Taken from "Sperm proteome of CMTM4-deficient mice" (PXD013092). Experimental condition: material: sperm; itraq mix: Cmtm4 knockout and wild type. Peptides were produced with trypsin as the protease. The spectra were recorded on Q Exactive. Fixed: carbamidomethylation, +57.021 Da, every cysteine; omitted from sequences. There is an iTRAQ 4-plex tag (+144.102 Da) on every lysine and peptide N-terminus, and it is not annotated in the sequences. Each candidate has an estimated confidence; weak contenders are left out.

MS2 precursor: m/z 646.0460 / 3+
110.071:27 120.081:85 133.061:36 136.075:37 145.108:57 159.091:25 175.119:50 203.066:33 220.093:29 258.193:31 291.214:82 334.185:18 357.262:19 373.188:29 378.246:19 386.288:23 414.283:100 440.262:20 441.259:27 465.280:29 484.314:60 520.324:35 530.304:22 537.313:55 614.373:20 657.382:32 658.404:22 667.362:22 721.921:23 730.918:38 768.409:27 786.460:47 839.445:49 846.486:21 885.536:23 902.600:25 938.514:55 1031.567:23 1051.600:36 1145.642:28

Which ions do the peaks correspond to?
110.071 -> imm. H; 120.081 -> imm. F; 145.108 -> cleaved tag; 175.119 -> y1; 258.193 -> b1; 334.185 -> y6++; 373.188 -> int PFQ; 386.288 -> a3; 414.283 -> b3; 441.259 -> y4-H2O; 530.304 -> y5; 658.404 -> b5; 667.362 -> y6; 730.918 -> b13-NH3++; 768.409 -> y7; 786.460 -> b6; 839.445 -> y8; 885.536 -> b7; 938.514 -> y9; 1051.600 -> y10

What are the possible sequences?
{"LGVPFQVLVATHAGLNR": "high, 98%"}

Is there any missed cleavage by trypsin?
No missed sites.

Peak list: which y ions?
y1, y5, y6, y7, y8, y9 and y10.